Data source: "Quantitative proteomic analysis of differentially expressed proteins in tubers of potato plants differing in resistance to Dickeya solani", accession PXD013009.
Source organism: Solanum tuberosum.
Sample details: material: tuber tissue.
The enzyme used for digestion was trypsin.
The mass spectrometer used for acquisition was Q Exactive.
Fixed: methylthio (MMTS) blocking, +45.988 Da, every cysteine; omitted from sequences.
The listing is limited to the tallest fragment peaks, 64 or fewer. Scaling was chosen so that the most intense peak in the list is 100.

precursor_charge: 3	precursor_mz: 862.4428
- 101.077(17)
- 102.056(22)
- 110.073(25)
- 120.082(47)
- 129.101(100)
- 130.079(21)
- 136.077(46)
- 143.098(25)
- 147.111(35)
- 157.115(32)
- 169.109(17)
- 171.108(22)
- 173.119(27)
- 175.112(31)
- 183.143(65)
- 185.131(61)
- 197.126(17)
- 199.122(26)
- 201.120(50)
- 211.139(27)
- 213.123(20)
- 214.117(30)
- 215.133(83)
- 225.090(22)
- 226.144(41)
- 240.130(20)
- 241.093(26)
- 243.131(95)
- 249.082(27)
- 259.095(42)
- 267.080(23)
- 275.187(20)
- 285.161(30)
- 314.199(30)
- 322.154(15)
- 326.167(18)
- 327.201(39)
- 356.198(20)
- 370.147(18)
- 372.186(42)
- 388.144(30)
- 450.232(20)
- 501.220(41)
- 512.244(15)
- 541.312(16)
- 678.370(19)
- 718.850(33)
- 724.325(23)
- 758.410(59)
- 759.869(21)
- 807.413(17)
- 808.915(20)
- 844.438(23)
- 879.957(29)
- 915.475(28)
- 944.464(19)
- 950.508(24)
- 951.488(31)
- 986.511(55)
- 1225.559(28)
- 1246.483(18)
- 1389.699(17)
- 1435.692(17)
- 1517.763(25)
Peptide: IEEEIAAAAAVGAGGFALHEHHEKK (99%)
Modifications: none | Molecular formula: C114H177N33O36 | Monoisotopic mass: 2584.3034 Da | Bond coverage: 14 of 24 | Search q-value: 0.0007 | Neutral mass: 2584.307 Da | Order taken from the database: I1-E2, G12-A13, G14-L18, H22-K24
Labelled peaks:
- 101.077(17) "?"
- 102.056(22) "imm. E"
- 110.073(25) "imm. H"
- 120.082(47) "imm. F"
- 129.101(100) "y1-H2O"
- 130.079(21) "?"
- 136.077(46) "?"
- 143.098(25) "?"
- 147.111(35) "y1"
- 157.115(32) "?"
- 169.109(17) "?"
- 171.108(22) "?"
- 173.119(27) "?"
- 175.112(31) "?"
- 183.143(65) "?"
- 185.131(61) "?"
- 197.126(17) "?"
- 199.122(26) "?"
- 201.120(50) "?"
- 211.139(27) "?"
- 213.123(20) "?"
- 214.117(30) "internal-AAA"
- 215.133(83) "?"
- 225.090(22) "?"
- 226.144(41) "?"
- 240.130(20) "?"
- 241.093(26) "?"
- 243.131(95) "b2"
- 249.082(27) "?"
- 259.095(42) "?"
- 267.080(23) "?"
- 275.187(20) "?"
- 285.161(30) "?"
- 314.199(30) "?"
- 322.154(15) "?"
- 326.167(18) "?"
- 327.201(39) "internal-IAAA"
- 356.198(20) "?"
- 370.147(18) "?"
- 372.186(42) "?"
- 388.144(30) "?"
- 450.232(20) "?"
- 501.220(41) "b4"
- 512.244(15) "?"
- 541.312(16) "y4"
- 678.370(19) "y5"
- 718.850(33) "?"
- 724.325(23) "?"
- 758.410(59) "?"
- 759.869(21) "?"
- 807.413(17) "y6"
- 808.915(20) "y15^2"
- 844.438(23) "y16^2"
- 879.957(29) "y17^2"
- 915.475(28) "y18^2"
- 944.464(19) "y7"
- 950.508(24) "?"
- 951.488(31) "b10-H2O"
- 986.511(55) "y20^2"
- 1225.559(28) "?"
- 1246.483(18) "?"
- 1389.699(17) "y12"
- 1435.692(17) "?"
- 1517.763(25) "y14"